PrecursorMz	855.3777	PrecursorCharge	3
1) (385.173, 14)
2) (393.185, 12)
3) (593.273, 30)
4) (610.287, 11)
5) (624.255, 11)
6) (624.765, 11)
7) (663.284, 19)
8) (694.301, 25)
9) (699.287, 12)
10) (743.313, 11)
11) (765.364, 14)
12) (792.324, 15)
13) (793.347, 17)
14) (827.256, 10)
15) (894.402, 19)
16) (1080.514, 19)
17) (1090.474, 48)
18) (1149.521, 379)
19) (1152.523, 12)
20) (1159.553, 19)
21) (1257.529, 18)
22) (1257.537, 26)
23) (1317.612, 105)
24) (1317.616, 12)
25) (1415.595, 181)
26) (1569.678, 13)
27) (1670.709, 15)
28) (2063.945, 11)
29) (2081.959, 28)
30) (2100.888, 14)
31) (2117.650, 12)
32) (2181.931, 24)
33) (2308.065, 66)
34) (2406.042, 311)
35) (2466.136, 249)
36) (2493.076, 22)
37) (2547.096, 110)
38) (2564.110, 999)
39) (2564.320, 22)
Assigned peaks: 385.173 = b4+, 393.185 = y3+, 593.273 = y5+, 610.287 = b6+, 624.255 = b11++, 699.287 = b13-H2O++, 793.347 = y7+, 894.402 = y8+, 1080.514 = b10+, 1090.474 = y20++, 1149.521 = y11+, 1317.612 = y13+, 1317.616 = b13-H3PO4+, 1415.595 = b13+, 1569.678 = b15+, 1670.709 = b16+, 2081.959 = y20-H3PO4+, 2100.888 = b20+, 2308.065 = y22-H3PO4+, 2406.042 = y22+, 2493.076 = y23+, 2564.110 = prec+
Match: ASPEPQRENAS(+79.97)PAPGTTAEEAMSR
Match confidence: firm
Modifications: phosphorylation on S11; Monoisotopic mass: 2563.1010 Da; Mass error: +4.0 ppm; Cleavages seen: 13 of 23; Protein match: Large proline-rich protein BAG6 (BAG6, P46379); Location: 963-986; Precursor neutral mass: 2563.111 Da; Order not fixed by the main ion series: P3-E4, P5-Q6, R7-A10, P12-A13, P14-G15, A18-E19, M22-R24

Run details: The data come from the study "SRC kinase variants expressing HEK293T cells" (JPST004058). The sample originates from Homo sapiens. Sample details: strain: HEK293T; material: cell lysate; extract: TiO2 phosphopeptide enrichment. Peptides were produced with trypsin as the protease.